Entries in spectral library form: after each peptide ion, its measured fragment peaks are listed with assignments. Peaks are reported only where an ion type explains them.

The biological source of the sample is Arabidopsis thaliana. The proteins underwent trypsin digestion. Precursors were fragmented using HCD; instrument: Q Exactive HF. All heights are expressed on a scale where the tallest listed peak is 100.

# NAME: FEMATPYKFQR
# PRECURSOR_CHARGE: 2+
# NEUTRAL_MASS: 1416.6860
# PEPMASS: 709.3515
peak_mz  Intensity  assignment
173.092  3  internal AT
175.090  3  internal MA-CO
175.119  7  y1
203.084  5  internal MA
233.096  1  internal EM-CO
249.123  33  a2
261.090  2  internal EM
276.136  1  internal FQ
277.118  55  b2
286.122  4  internal MAT-H2O
303.178  2  y2
304.132  6  internal MAT
314.117  2  internal EMA-H2O
332.127  3  internal EMA
389.217  3  internal PYK
408.158  14  b3
419.732  14  y6^2
450.246  7  y3
451.198  2  a4
461.250  3  y7-H2O^2
470.255  8  y7^2
479.196  4  b4
496.770  3  y8-H2O^2
505.775  2  y8^2
536.284  1  internal PYKF
571.294  10  y9^2
578.340  5  y4
626.812  3  y10-H2O^2
635.815  5  y10^2
700.347  4  precursor-H2O^2
741.405  7  y5
821.432  5  y6-NH3
838.456  100  y6
922.484  2  y7-NH3
939.503  31  y7
992.535  2  y8-H2O
993.509  2  y8-NH3
1010.541  32  y8
1123.576  2  y9-H2O
1124.558  2  y9-NH3
1141.582  31  y9
1270.629  4  y10
Certainty: 0.99

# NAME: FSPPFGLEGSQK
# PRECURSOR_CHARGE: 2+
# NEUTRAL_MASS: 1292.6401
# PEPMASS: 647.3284
peak_mz  Intensity  assignment
147.113  15  y1
207.113  8  a2
235.108  4  b2
258.145  4  y2-NH3
419.225  4  y4
481.751  17  y9^2
521.767  6  y10-NH3^2
530.276  100  y10^2
633.306  5  b6
641.332  4  internal PPFGLE
718.371  11  y7
865.439  12  y8
962.494  26  y9
1059.541  11  y10
Certainty: 0.99

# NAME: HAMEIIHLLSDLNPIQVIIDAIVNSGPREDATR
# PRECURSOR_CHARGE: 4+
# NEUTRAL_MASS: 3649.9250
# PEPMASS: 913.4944
peak_mz  Intensity  assignment
175.119  8  y1
181.109  8  a2
183.149  21  internal PI-CO
209.104  28  b2
211.144  16  internal PI
228.135  7  internal LN
339.203  21  internal PIQ
347.205  22  y3
416.711  45  b7^2
438.272  9  internal LNPI
473.253  30  b8^2
529.795  15  b9^2
573.313  8  b10^2
582.271  12  b5
621.820  11  b11-H2O^2
630.825  71  b11^2
687.368  19  b12^2
693.361  43  y13^2
695.356  27  b6
722.063  8  y20^3
722.394  16  y20^3 iso1
735.383  9  b13-H2O^2
735.880  11  b13-NH3^2
744.388  71  b13^2
750.875  32  y14^2
792.915  22  b14^2
793.417  24  b14^2 iso1
807.417  55  y15^2
832.416  13  b7
849.459  11  b15^2
863.959  74  y16^2
904.977  7  b16-NH3^2
945.500  13  b8
963.018  8  b17^2
968.520  7  y18-H2O^2
969.013  26  y18-NH3^2
977.523  100  y18^2
1034.067  17  y19^2
1058.585  12  b9
1074.079  7  y20-NH3^2
1082.592  85  y20^2
1139.612  28  y21^2
1196.159  9  y22^2
1253.676  7  y23^2
1260.646  10  b11
1297.192  19  y24^2
1353.725  16  y25^2
1373.728  10  b12
1487.769  29  b13
Certainty: 0.99

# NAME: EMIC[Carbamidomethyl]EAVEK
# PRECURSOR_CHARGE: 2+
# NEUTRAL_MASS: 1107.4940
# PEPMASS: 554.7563
peak_mz  Intensity  assignment
143.118  12  internal AV-CO
147.113  21  y1
171.113  7  internal AV
233.096  43  a2
243.080  8  b2-H2O
258.145  19  y2-H2O
261.091  18  b2
274.123  7  internal IC[Carbamidomethyl]
276.156  17  y2
290.081  15  internal C[Carbamidomethyl]E
356.162  7  b3-H2O
361.118  38  internal C[Carbamidomethyl]EA
368.170  8  y6^2
375.225  15  y3
403.163  6  internal IC[Carbamidomethyl]E
424.712  5  y7^2
446.262  24  y4
460.186  14  internal C[Carbamidomethyl]EAV
545.745  10  precursor-H2O^2
557.295  9  y5-H2O
575.305  27  y5
718.302  9  y6-NH3
735.334  100  y6
848.419  42  y7
Certainty: 0.99

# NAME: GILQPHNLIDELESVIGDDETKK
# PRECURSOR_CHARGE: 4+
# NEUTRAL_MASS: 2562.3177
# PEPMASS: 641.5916
peak_mz  Intensity  assignment
143.118  100  a2
147.113  8  y1
171.113  26  b2
214.155  6  internal LQ-CO
215.139  6  internal EL-CO
225.123  9  internal EL-H2O
235.120  9  internal PH
242.150  25  internal LQ
243.135  11  internal EL
245.077  11  internal DE
284.197  9  b3
358.161  6  internal IDE
376.256  7  y3
453.233  15  y8^2
462.246  7  internal PHNL
505.300  6  y4
546.280  5  y10^2
620.327  11  y5
718.032  6  y19^3
718.367  10  y19^3 iso1
735.352  10  y6
792.374  79  y7
905.458  67  y8
1004.526  12  y9
1076.545  9  y19^2
1091.557  26  y10
1220.602  11  y11
Certainty: 0.99